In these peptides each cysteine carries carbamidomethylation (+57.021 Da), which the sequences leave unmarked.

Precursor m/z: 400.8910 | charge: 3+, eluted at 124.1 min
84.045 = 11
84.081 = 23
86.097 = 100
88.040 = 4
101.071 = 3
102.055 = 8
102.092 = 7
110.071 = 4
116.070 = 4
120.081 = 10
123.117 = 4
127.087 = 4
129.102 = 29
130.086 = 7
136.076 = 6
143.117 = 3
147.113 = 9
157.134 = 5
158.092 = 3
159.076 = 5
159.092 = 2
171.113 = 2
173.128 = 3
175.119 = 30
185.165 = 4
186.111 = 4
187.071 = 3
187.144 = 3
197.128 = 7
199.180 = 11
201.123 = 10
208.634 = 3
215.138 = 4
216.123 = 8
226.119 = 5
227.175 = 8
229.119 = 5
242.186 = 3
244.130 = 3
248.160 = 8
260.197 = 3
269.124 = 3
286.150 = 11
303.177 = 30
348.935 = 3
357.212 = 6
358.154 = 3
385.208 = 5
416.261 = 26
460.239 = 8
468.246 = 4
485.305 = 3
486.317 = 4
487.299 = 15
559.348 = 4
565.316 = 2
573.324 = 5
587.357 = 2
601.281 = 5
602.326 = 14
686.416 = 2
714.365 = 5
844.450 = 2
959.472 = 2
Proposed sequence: IKDLEDALQR, 99%
Modifications: none; Elemental formula: C51H89N15O18; Calculated mass: 1199.6510 Da; Mass error: +0.1 ppm; Explained intensity: 60%; Residues whose order the peaks leave open: I1-K2, L4-E5
Labelled peaks:
84.045 imm(E-H2O)
84.081 imm(K-NH3)
86.097 imm(L/I)
88.040 imm(D)
101.071 imm(Q)
102.055 imm(E)
158.092 y1-NH3+
159.076 int. DA-CO
175.119 y1+
187.071 int. DA
201.123 int. DL-CO
208.634 y3++
229.119 int. DL
242.186 b2+
244.130 int. KD
286.150 y2-NH3+
303.177 y2+
357.212 b3+
416.261 y3+
487.299 y4+
602.326 y5+
714.365 b6+
844.450 y7+
959.472 y8+

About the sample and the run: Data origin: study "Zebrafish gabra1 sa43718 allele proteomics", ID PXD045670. The biological source of the sample is Danio rerio. Recorded for this sample: material: whole brain homogenate. Digest: trypsin. What were the spectra measured on? Q Exactive.